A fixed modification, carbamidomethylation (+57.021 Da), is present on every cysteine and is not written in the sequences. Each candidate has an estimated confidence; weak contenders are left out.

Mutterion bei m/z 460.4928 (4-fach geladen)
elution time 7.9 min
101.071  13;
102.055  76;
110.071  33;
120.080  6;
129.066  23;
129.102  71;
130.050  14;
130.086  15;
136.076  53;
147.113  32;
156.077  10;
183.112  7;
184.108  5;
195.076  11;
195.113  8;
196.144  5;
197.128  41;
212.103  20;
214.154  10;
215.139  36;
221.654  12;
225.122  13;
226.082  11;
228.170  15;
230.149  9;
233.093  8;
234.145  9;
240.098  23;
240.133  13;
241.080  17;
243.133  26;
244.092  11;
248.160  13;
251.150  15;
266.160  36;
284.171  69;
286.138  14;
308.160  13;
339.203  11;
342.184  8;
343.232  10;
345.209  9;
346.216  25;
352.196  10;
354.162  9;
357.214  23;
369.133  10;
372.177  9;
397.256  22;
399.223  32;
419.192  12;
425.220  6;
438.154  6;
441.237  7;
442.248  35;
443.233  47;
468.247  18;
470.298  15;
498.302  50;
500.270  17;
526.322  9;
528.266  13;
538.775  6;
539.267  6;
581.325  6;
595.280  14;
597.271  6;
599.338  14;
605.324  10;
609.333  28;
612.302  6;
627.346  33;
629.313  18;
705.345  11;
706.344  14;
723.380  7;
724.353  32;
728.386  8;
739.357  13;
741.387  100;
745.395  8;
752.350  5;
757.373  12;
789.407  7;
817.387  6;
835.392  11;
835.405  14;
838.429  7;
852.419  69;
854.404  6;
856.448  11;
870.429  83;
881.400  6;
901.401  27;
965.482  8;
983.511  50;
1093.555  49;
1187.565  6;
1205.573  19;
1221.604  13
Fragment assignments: y1 = 147.113 | y2 = 284.171 | y3 = 397.256 | y4 = 498.302 | y5 = 627.346 | y6 = 741.387 | y7 = 870.429 | y8 = 983.511 | b2 = 228.170 | b3 = 357.214 | b4 = 470.298 | b5 = 599.338 | b6 = 728.386 | b7 = 856.448 | y1-H2O = 129.102 | y1-NH3 = 130.086 | y2-H2O = 266.160 | y5-H2O = 609.333 | y6-H2O = 723.380 | y6-NH3 = 724.353 | y7-H2O = 852.419 | y9-H2O = 1093.555 | y10-NH3 2+ = 612.302 | b3-H2O = 339.203 | b5-H2O = 581.325 | b7-H2O = 838.429 | internal TL-H2O = 197.128 | internal TL = 215.139 | internal EL-H2O = 225.122 | internal EN-H2O = 226.082 | internal EL = 243.133 | internal EN = 244.092 | internal LH = 251.150 | internal TLH = 352.196 | internal ELE-H2O = 354.162 | internal ELE = 372.177 | internal KELE = 500.270 | imm(Q) = 101.071 | imm(E) = 102.055 | imm(H) = 110.071
Best match: VKELEEQLENETLHK (high, 99%)
Modified residues: none
Mass error: -0.0 ppm
Matched intensity: 60%
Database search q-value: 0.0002

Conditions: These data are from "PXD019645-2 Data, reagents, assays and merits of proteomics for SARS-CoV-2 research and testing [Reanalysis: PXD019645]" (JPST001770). The peptides come from proteins digested with trypsin. These spectra were measured on Orbitrap Fusion Lumos.